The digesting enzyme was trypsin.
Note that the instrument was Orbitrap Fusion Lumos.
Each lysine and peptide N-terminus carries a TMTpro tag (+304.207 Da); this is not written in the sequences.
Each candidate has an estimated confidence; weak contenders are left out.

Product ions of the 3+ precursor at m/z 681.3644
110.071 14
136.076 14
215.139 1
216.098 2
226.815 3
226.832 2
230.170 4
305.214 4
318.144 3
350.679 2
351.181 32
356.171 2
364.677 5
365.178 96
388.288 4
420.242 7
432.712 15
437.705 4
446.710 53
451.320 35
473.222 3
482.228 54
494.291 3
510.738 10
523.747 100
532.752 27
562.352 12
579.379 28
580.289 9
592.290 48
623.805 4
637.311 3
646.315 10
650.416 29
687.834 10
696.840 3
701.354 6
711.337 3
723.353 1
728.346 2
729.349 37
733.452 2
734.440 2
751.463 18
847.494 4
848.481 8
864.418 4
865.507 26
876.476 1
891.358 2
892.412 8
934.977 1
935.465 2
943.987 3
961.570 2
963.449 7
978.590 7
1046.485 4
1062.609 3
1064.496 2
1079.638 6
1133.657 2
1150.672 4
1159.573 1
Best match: DGDHYATLNTAQK (secure)
Chemical formula: C76[13C]14H142N20[15N]4O29
Calculated mass: 2041.0726 Da
Precursor mass error: -0.6 ppm
Observed mass: 2041.071 Da
Residues the ladder does not order: G2-D3
What each peak is:
- H immonium, 110.071
- Y immonium, 136.076
- int. TL, 215.139
- int. NT, 216.098
- cleaved tag, 305.214
- b4-H2O++, 356.171
- b4++, 365.178
- b1, 420.242
- b5-H2O++, 437.705
- b5++, 446.710
- y1, 451.320
- b6-H2O++, 473.222
- b6++, 482.228
- b7-H2O++, 523.747
- b7++, 532.752
- y2-NH3, 562.352
- y2, 579.379
- b8-H2O++, 580.289
- b3, 592.290
- b9-H2O++, 637.311
- b9++, 646.315
- y3, 650.416
- b10-H2O++, 687.834
- b10++, 696.840
- a4, 701.354
- b4-H2O, 711.337
- b11-H2O++, 723.353
- b4, 729.349
- y4-H2O, 733.452
- y4-NH3, 734.440
- y4, 751.463
- y5-H2O, 847.494
- y5-NH3, 848.481
- a5, 864.418
- y5, 865.507
- b5, 892.412
- y6-NH3, 961.570
- b6, 963.449
- y6, 978.590
- b7-H2O, 1046.485
- y7-NH3, 1062.609
- b7, 1064.496
- y7, 1079.638
- y8-NH3, 1133.657
- y8, 1150.672
- b8-H2O, 1159.573